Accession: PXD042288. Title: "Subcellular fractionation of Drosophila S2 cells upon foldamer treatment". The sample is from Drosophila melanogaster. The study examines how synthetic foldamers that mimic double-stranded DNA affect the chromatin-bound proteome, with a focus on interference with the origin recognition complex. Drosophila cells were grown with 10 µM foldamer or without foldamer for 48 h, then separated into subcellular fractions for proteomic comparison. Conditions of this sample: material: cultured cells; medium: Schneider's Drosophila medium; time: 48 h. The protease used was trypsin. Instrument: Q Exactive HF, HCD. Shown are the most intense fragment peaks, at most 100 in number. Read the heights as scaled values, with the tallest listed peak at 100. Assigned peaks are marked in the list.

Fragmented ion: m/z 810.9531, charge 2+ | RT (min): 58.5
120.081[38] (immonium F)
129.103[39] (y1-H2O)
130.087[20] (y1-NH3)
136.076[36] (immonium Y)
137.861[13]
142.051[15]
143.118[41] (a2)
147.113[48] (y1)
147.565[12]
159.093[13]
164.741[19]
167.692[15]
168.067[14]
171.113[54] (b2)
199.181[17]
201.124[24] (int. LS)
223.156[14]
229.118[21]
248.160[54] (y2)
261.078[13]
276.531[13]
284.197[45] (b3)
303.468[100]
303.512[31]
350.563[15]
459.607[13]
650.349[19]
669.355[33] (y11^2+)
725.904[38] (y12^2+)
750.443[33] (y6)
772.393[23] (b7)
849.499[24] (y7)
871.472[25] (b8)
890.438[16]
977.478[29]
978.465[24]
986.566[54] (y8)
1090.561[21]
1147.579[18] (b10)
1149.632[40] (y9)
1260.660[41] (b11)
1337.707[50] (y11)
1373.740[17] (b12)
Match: AVLSTYHVFELLTK
Confidence: confident
Chemical formula: C77H121N17O21 | Theoretical neutral mass: 1619.8923 Da | Matched intensity: 64% | Bonds covered: 10 of 13 | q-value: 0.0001 | Protein: tRNA (guanine(9)-N(1))-methyltransferase Trmt10A (Trmt10A, Q9VR56) | Residues the ladder does not order: A1-V2, S4-T5, F9-E10